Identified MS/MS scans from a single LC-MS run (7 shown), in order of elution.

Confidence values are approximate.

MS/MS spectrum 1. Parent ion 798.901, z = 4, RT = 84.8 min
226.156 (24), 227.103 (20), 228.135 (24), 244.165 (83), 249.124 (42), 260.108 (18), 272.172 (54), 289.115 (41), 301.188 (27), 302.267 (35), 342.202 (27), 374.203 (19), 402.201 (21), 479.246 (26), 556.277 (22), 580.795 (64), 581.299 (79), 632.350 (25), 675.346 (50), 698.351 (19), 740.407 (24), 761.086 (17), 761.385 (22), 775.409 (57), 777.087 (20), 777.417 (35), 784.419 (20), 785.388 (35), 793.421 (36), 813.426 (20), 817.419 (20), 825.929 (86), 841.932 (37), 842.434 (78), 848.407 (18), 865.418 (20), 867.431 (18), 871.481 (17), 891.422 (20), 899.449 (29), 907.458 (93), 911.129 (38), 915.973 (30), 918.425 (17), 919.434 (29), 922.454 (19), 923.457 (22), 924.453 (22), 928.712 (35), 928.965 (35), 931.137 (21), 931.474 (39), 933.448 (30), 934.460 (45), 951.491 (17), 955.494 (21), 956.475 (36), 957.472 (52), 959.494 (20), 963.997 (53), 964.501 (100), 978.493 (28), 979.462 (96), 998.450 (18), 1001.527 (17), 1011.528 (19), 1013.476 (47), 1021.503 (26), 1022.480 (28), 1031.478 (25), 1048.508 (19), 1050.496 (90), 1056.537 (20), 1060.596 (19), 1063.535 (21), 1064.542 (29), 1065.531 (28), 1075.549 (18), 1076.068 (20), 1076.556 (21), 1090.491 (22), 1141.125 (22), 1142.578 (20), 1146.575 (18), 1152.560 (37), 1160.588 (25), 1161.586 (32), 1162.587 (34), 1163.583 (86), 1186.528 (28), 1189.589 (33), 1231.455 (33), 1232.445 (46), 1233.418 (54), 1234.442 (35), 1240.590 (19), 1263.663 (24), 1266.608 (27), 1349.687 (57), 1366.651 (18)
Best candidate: SSNIN[Deamidated]GKLSYSNLYTSISVLAGHYASYGPK, probability 0.90
Assigned peaks: 244.165 y2, 301.188 y3, 785.388 y7, 922.454 y8, 979.462 y9, 1050.496 y10, 1163.583 y11, 1349.687 y13, 675.346 y13++, 775.409 y15++, 825.929 y16++, 907.458 y17++, 963.997 y18++, 1064.542 y20++, 1189.589 y22++, 931.137 y26+++, 289.115 b3, 402.201 b4, 1065.531 b10, 1152.560 b11, 1266.608 b12, 226.156 y2-H2O, 1146.575 y11-NH3, 817.419 y16-NH3++, 955.494 y18-NH3++, 1048.508 b10-NH3, 957.472 b18-NH3++, 1063.535 b20-NH3++, 374.203 a4, 923.457 y8 isotope, 924.453 y8 2nd isotope, 931.474 y26+++ isotope, 964.501 y18++ isotope

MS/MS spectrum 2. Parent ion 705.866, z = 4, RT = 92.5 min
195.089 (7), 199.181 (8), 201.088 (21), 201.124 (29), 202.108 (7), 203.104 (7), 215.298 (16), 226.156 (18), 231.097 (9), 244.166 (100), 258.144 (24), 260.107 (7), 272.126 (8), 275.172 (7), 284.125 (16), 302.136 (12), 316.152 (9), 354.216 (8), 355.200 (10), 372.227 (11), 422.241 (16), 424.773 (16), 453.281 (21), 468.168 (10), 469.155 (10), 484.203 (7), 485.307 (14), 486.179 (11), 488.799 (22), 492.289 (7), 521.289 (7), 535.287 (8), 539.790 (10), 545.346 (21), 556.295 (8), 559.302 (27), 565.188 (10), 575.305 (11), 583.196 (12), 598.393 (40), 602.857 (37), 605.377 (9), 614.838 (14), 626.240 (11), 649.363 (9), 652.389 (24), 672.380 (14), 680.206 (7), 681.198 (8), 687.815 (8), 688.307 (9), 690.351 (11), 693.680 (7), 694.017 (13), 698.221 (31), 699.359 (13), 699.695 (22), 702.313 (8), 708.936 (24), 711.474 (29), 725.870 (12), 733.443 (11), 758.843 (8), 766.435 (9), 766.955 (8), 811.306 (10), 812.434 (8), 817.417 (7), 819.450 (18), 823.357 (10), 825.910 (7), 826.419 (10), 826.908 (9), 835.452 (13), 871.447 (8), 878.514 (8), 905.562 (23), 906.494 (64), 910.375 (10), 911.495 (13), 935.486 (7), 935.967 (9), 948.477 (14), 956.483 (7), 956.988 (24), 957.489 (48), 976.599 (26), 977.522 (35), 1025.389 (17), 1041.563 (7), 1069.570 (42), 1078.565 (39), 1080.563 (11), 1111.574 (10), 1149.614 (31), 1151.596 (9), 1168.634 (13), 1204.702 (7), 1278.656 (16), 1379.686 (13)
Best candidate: TGVLDLHGLYVAEATEATASFLHFQK as its M+2 isotope, probability 0.99
Assigned peaks: 275.172 y2, 422.241 y3, 559.302 y4, 672.380 y5, 819.450 y6, 977.522 y8, 1078.565 y9, 539.790 y9++, 1149.614 y10, 575.305 y10++, 1278.656 y11, 1379.686 y12, 690.351 y12++, 725.870 y13++, 825.910 y15++, 258.144 b3, 906.494 b9, 1069.570 b10, 535.287 b10++, 1168.634 b11, 956.988 b19++, 948.477 y17-NH3++, 826.419 b16-H2O++, 878.514 a9, 272.126 int AEA, 284.125 int EAT-H2O, 302.136 int EAT, 957.489 b19++ isotope

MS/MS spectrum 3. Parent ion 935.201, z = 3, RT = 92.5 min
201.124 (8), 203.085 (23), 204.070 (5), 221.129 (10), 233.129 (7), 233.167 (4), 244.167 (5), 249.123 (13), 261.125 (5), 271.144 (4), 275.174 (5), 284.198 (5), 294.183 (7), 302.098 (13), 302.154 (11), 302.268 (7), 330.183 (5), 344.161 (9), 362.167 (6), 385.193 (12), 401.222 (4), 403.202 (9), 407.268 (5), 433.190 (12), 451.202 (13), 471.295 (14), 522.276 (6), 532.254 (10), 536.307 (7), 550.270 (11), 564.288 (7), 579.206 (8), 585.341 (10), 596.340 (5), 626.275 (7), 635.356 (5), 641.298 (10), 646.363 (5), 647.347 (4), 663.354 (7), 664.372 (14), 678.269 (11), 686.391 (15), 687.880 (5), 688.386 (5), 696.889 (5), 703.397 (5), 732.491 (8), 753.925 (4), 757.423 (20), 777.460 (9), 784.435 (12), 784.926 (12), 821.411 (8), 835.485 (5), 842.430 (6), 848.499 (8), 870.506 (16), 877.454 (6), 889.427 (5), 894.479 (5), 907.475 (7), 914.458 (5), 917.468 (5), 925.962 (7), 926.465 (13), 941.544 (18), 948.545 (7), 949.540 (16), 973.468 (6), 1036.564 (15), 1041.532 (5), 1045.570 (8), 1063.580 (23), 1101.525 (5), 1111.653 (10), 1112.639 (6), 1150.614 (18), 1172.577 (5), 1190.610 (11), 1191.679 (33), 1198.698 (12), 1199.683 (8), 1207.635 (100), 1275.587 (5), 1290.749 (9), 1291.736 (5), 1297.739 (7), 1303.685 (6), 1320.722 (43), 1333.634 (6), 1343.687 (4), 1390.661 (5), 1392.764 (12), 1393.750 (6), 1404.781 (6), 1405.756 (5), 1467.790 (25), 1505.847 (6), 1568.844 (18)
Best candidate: GLLFAPHVATLAGSGIVSGLALATNPVGAK as its M+1 isotope, probability 0.90
Assigned peaks: 275.174 y3, 471.295 y5, 585.341 y6, 686.391 y7, 757.423 y8, 870.506 y9, 941.544 y10, 1111.653 y12, 1198.698 y13, 1297.739 y14, 284.198 b3, 835.485 b8, 1191.679 b12, 596.340 b12++, 1392.764 b15, 696.889 b15++, 1505.847 b16, 201.124 y2-NH3, 687.880 b15-H2O++, 688.386 b15-H2O++ isotope

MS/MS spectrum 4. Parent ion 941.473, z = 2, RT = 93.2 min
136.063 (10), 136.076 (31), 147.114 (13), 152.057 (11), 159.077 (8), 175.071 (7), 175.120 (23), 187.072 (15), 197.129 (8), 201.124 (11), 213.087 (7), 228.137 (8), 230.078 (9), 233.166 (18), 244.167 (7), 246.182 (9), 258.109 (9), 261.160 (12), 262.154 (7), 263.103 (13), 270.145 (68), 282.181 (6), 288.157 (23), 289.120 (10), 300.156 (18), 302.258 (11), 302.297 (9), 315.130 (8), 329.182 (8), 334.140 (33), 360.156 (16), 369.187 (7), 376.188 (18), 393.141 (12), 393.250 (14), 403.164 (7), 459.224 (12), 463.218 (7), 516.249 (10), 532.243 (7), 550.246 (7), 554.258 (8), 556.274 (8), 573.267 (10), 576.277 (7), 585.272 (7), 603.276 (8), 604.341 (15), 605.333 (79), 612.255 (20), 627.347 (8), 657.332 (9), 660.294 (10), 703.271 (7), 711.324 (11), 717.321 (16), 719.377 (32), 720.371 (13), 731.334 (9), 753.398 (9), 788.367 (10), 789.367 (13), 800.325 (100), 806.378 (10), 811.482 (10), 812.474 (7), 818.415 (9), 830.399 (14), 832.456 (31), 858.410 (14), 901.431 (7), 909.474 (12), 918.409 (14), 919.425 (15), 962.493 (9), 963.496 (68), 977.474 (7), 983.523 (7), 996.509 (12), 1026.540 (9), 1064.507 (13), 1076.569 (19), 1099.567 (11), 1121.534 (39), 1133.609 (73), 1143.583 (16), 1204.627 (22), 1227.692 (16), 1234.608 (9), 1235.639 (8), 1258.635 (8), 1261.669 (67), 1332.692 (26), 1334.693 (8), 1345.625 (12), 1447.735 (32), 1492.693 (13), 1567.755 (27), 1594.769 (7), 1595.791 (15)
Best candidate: SSIFDAGAGIMLNPN[Deamidated]FVK, probability 0.95
Assigned peaks: 147.114 y1, 246.182 y2, 393.250 y3, 605.333 y5, 719.377 y6, 832.456 y7, 963.496 y8, 1076.569 y9, 1133.609 y10, 1204.627 y11, 1261.669 y12, 1332.692 y13, 1447.735 y14, 1594.769 y15, 175.071 b2, 288.157 b3, 550.246 b5, 806.378 b9, 270.145 b3-H2O, 532.243 b5-H2O, 603.276 b6-H2O, 660.294 b7-H2O, 731.334 b8-H2O, 788.367 b9-H2O, 901.431 b10-H2O, 315.130 int DAGA, 334.140 int FDA, 360.156 int PN[Deamidated]F, 376.188 int IFD, 459.224 int PN[Deamidated]FV, 463.218 int SIFD

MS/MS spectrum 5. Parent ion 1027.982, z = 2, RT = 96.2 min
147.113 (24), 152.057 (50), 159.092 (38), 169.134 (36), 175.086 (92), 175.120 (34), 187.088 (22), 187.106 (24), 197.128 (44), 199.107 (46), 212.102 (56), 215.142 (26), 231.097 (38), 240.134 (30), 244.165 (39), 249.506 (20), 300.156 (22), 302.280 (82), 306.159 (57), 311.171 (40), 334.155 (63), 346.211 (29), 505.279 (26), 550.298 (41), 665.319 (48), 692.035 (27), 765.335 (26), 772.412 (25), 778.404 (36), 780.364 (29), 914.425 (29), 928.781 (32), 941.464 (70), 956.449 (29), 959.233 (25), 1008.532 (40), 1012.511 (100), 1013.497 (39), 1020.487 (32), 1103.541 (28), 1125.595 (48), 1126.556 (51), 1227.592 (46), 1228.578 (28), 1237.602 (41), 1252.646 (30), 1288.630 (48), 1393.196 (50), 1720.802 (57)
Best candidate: FWSDTEYLAYLDGFAQK as its M+1 isotope, probability 0.99
Assigned peaks: 147.113 y1, 346.211 y3, 550.298 y5, 665.319 y6, 778.404 y7, 941.464 y8, 1012.511 y9, 1125.595 y10, 1720.802 y15, 334.155 b2, 306.159 a2, 159.092 imm(W)

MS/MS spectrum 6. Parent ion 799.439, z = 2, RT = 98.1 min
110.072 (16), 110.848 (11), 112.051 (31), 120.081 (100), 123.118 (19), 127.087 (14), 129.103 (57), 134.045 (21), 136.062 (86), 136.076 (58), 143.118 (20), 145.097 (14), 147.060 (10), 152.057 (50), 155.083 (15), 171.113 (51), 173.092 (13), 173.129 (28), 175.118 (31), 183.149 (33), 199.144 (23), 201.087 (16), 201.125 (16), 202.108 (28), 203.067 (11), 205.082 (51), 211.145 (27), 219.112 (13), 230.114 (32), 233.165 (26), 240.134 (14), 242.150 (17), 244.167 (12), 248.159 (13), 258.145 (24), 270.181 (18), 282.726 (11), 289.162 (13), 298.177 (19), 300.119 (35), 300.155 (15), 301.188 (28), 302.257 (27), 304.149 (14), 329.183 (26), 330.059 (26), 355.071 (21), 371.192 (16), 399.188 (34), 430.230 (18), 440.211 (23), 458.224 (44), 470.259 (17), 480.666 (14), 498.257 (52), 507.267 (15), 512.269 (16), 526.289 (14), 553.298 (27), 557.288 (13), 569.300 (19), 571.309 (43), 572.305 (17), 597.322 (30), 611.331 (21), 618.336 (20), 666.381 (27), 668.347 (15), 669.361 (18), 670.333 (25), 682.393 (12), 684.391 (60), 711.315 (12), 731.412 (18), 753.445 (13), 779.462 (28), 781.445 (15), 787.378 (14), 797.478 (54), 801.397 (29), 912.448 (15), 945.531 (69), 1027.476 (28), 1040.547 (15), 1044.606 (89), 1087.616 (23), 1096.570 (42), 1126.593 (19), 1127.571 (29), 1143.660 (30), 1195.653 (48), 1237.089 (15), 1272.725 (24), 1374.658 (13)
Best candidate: TAGVEIILPSDVVVAD, probability 0.99
Assigned peaks: 134.045 y1, 205.082 y2, 304.149 y3, 801.397 y8, 173.092 b2, 230.114 b3, 329.183 b4, 458.224 b5, 571.309 b6, 684.391 b7, 797.478 b8, 1195.653 b12, 155.083 b2-H2O, 440.211 b5-H2O, 553.298 b6-H2O, 666.381 b7-H2O, 779.462 b8-H2O, 145.097 a2, 301.188 a4, 430.230 a5, 270.181 int VVA, 298.177 int LPS, 300.119 int PSD, 399.188 int PSDV, 498.257 int PSDVV, 597.322 int PSDVVV

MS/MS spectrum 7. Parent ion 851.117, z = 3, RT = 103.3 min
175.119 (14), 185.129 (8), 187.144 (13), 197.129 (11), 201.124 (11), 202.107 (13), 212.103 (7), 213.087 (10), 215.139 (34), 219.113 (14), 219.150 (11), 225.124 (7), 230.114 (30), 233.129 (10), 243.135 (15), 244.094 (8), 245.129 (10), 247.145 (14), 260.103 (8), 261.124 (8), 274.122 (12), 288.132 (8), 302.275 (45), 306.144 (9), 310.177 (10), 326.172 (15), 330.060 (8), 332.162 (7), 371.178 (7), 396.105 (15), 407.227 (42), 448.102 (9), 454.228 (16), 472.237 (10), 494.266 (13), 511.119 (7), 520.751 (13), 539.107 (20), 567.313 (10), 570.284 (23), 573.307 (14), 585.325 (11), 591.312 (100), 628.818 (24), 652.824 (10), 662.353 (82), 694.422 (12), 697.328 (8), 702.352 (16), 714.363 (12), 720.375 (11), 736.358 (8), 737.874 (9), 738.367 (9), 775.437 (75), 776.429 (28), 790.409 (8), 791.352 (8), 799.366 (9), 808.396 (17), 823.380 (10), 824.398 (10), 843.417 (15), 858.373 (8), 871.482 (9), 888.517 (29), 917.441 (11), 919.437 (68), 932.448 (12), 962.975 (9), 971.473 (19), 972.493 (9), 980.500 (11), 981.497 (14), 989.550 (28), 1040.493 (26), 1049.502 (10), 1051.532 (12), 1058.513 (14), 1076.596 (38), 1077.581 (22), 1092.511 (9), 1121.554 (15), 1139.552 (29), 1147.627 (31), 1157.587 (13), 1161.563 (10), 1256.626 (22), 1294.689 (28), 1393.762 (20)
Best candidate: EITQLEEQSVVFASTLLAPSPYK as its M+1 isotope, probability 0.99
Assigned peaks: 310.177 y2, 407.227 y3, 494.266 y4, 591.312 y5, 662.353 y6, 775.437 y7, 888.517 y8, 989.550 y9, 1076.596 y10, 1147.627 y11, 1294.689 y12, 1393.762 y13, 243.135 b2, 472.237 b4, 585.325 b5, 714.363 b6, 843.417 b7, 971.473 b8, 1058.513 b9, 1157.587 b10, 1256.626 b11, 573.307 y5-H2O, 871.482 y8-NH3, 225.124 b2-H2O, 326.172 b3-H2O, 454.228 b4-H2O, 567.313 b5-H2O, 697.328 b6-NH3, 1040.493 b9-H2O, 1139.552 b10-H2O, 215.139 a2, 185.129 int LA, 212.103 int TQ-H2O, 219.113 int FA, 219.150 int VF-CO, 230.114 int TQ, 233.129 int PY-CO, 247.145 int VF, 261.124 int PY, 288.132 int FAS-H2O, 306.144 int FAS

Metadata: Source species: Ectocarpus siliculosus. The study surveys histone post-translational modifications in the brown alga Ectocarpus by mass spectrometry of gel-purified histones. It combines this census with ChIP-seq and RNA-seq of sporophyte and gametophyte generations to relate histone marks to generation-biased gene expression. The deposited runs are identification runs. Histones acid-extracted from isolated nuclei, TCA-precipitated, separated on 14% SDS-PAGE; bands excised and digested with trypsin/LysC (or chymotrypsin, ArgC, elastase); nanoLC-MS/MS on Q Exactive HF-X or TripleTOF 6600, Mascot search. Proteolysis was carried out with trypsin. Spectra from Q Exactive HF-X, fragmentation method HCD.